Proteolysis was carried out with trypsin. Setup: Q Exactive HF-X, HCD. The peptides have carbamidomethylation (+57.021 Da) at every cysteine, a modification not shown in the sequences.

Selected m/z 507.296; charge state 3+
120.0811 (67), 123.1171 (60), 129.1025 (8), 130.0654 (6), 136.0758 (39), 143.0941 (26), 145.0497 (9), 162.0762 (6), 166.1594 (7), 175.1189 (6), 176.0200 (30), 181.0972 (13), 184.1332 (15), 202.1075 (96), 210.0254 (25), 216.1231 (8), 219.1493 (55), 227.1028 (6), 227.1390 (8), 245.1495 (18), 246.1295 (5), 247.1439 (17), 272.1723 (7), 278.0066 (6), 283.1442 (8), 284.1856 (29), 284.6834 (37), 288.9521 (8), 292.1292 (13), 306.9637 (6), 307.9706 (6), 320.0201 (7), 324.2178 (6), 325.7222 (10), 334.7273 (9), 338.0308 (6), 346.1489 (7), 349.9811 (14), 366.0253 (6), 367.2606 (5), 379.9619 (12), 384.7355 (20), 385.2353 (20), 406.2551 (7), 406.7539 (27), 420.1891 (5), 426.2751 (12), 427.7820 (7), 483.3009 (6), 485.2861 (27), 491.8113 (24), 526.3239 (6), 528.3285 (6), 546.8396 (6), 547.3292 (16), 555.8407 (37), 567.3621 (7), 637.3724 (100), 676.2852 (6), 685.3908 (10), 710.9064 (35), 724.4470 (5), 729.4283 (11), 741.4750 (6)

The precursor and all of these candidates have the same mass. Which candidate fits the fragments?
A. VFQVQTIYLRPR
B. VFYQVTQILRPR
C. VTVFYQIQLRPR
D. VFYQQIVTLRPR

D (VFYQQIVTLRPR). The b and y ions that match come to 5 for A, 7 for B, 3 for C and 9 for D.

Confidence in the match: 0.99
Annotation:
imm F 120.0811
imm Y 136.0758
y1 175.1189
a2 219.1493
b2 247.1439
y2 272.1723
YQQ internal 420.1891
y7^2 427.7820
y8-17^2 483.3009
y8^2 491.8113
y9-18^2 546.8396
y9-17^2 547.3292
y9^2 555.8407
y10^2 637.3724
y11^2 710.9064
y6-17 724.4470
y6 741.4750